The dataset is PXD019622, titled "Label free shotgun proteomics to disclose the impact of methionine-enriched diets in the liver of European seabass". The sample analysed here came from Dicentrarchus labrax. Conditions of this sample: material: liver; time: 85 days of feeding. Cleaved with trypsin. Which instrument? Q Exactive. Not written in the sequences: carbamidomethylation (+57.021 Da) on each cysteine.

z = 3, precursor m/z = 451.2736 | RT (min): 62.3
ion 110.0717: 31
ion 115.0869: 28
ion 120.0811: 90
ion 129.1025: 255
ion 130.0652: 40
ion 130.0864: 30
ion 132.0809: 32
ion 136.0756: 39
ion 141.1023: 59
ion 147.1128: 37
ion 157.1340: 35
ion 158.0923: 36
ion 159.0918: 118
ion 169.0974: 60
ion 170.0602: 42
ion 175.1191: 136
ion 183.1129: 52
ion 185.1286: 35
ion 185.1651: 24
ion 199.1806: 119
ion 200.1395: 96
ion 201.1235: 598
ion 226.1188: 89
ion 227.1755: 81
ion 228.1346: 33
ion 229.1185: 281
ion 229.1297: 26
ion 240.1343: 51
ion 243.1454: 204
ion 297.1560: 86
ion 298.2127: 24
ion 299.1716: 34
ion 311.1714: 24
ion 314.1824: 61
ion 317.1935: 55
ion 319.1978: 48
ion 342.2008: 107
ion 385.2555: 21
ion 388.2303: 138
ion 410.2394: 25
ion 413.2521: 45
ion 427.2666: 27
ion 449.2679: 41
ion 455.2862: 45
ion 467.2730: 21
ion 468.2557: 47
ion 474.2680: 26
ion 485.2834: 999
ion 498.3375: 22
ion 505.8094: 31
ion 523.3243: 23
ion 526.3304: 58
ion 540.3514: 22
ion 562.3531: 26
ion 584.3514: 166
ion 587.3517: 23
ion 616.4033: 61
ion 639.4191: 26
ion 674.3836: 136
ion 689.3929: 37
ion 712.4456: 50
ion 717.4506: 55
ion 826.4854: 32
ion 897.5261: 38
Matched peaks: {"y1 +R": 175.1191, "y3 +AA": 317.1935, "y4 +A": 388.2303, "y5 +P": 485.2834, "y5++": 243.1454, "y6 +V": 584.3514, "y7 +K": 712.4456, "y8 +N": 826.4854, "y9 +A": 897.5261, "y9++": 449.2679, "y10++ +L": 505.8094, "y11++ +L": 562.3531, "b2 +DL": 229.1185, "b3 +L": 342.2008, "b4 +L": 455.2862, "y1-NH3": 158.0923, "y2-NH3": 229.1297, "y5-NH3": 468.2557, "a2": 201.1235, "int. PA-CO": 141.1023, "int. LA-CO": 157.1340, "int. PA": 169.0974, "int. LA": 185.1286, "int. LL-CO": 199.1806, "int. LL": 227.1755, "int. PAA": 240.1343, "int. LLA": 298.2127, "int. LAN": 299.1716, "int. PAAA": 311.1714, "int. ANK": 314.1824, "int. ANKV": 413.2521, "int. LANK": 427.2666}
Candidate: DLLLANKVPAAAR (confident)
Mods: none
Theoretical neutral mass: 1350.7983 Da
Intensity explained: 68%
Precursor neutral mass: 1350.799 Da